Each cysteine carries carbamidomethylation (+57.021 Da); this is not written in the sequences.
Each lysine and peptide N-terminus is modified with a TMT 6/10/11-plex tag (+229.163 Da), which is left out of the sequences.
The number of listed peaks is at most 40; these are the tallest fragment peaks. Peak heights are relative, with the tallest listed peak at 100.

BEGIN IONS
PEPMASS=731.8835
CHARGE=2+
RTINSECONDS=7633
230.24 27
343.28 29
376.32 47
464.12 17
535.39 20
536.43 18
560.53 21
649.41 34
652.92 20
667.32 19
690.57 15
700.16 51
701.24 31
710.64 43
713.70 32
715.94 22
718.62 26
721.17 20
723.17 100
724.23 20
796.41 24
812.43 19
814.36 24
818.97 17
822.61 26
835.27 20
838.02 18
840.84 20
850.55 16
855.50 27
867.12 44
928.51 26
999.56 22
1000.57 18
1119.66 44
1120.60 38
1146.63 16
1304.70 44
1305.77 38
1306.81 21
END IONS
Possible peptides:
1. SFANFMCK, secure
Chemical formula: C60[13C]8H105N13[15N]2O16S2
Calculated monoisotopic mass: 1461.7514 Da
Intensity explained: 29%
Bond coverage: 6 of 7
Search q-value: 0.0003
From protein: Corepressor interacting with RBPJ 1 (CIR1, Q86X95)
Location: 4-11
Taxon: Homo sapiens
Neutral mass: 1461.752 Da
Residues the ladder does not order: M6-C7
What each peak is: [(376.32, "y1"), (667.32, "y3"), (814.36, "y4"), (928.51, "y5"), (999.56, "y6"), (1146.63, "y7"), (535.39, "b3"), (649.41, "b4"), (796.41, "b5"), (723.17, "p-H2O^2")]

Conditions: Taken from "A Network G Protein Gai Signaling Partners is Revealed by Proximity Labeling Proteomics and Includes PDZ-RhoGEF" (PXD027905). Taxonomy: Homo sapiens. Proteins were cut into peptides with trypsin. Precursors were fragmented using CID; instrument: Orbitrap Fusion. Fragment m/z values are accurate only to about 0.5.